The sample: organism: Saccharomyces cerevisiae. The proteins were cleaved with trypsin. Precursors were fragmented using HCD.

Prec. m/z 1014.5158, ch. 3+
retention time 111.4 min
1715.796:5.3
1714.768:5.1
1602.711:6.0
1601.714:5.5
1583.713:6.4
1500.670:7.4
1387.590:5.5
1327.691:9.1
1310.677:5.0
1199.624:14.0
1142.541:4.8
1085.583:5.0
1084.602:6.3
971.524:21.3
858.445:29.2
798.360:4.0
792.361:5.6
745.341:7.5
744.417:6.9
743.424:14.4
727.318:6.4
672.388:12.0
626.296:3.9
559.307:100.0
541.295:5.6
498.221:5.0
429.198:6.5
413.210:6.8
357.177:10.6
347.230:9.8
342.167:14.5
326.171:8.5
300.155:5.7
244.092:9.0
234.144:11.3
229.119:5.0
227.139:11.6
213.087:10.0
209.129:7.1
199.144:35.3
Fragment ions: 234.144 [y(2)] | 347.230 [y(3)] | 559.307 [y(5)] | 672.388 [y(6)] | 743.424 [y(7)] | 858.445 [y(8)] | 971.524 [y(9)] | 1084.602 [y(10)] | 1327.691 [y(12)] | 1199.624 [y(22) 2+] | 227.139 [b(2)] | 342.167 [b(3)] | 429.198 [b(4)] | 745.341 [b(7)] | 1387.590 [b(13)] | 1500.670 [b(14)] | 1601.714 [b(15)] | 541.295 [y(5)-H2O] | 1310.677 [y(12)-NH3] | 209.129 [b(2)-H2O] | 498.221 [b(5)-H2O] | 727.318 [b(7)-H2O] | 798.360 [b(8)-H2O] | 1583.713 [b(15)-H2O] | 792.361 [b(15)-H2O 2+] | 199.144 [a(2)] | 213.087 [int. PD] | 229.119 [int. ID] | 244.092 [int. QD] | 300.155 [int. LDA] | 326.171 [int. IPD] | 357.177 [int. IQD] | 1602.711 [b(15) iso1]
Ranking:
1. [Acetyl]-AIDSSQTAGYHVDLTIQDLLDAIPDISK - probable, 85%
Theoretical neutral mass: 3040.5241 Da
Precursor mass error: +0.5 ppm
Bonds covered: 17 of 27
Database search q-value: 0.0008
Observed mass: 3040.526 Da